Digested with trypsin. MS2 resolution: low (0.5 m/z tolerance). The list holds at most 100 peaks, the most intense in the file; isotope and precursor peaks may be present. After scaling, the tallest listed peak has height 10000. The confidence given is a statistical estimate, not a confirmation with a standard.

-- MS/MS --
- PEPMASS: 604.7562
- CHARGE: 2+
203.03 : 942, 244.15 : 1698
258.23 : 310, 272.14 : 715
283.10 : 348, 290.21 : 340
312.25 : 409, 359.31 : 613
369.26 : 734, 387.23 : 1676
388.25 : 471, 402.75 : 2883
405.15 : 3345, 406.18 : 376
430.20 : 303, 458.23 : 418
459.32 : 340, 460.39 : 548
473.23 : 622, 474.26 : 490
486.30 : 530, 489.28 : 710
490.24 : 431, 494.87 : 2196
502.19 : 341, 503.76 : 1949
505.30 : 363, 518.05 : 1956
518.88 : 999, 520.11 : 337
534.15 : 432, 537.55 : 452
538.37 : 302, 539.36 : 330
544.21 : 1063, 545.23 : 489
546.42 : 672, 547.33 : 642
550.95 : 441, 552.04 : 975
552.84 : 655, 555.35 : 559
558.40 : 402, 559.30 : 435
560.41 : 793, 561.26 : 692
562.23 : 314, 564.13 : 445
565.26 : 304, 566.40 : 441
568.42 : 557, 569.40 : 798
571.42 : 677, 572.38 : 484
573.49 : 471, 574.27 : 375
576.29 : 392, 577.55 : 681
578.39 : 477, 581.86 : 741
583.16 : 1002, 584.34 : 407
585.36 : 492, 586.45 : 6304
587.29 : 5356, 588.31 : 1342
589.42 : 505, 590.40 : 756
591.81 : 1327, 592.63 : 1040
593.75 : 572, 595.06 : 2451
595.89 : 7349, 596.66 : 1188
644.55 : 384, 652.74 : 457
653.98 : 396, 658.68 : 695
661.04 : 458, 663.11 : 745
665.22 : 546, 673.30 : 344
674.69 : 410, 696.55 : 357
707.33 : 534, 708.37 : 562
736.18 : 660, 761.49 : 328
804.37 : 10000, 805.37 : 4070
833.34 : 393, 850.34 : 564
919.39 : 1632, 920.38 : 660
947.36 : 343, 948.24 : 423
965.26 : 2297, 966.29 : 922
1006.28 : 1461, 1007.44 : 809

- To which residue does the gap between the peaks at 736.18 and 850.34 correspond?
  Spacing 114.16 -> asparagine (N), residue mass 114.04.

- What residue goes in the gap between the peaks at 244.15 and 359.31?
  A residue mass of 115.03, that of aspartate (D), matches the observed gap of 115.16.

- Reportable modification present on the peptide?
  No, none to report.

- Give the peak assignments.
  203.03 b2
244.15 y2
272.14 b3-H2O
359.31 y3
387.23 b4-H2O
388.25 b4-H2O+i
402.75 y7^2
405.15 b4
406.18 b4+i
473.23 y4
494.87 y9-H2O^2
502.19 b5
503.76 y9^2
544.21 y5
545.23 y5+i
595.89 precursor-H2O^2
665.22 b6
707.33 y6
736.18 b7
804.37 y7
805.37 y7+i
833.34 b8-NH3
850.34 b8
919.39 y8
920.38 y8+i
947.36 b9-H2O
965.26 b9
966.29 b9+i
1006.28 y9
1007.44 y9+i

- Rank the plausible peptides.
  DSSDPYANDPK
Estimated confidence: very strong, 99%

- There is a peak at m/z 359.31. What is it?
  m/z 359.31 is due to y3, that is, the last 3 residues (DPK), charge 1+.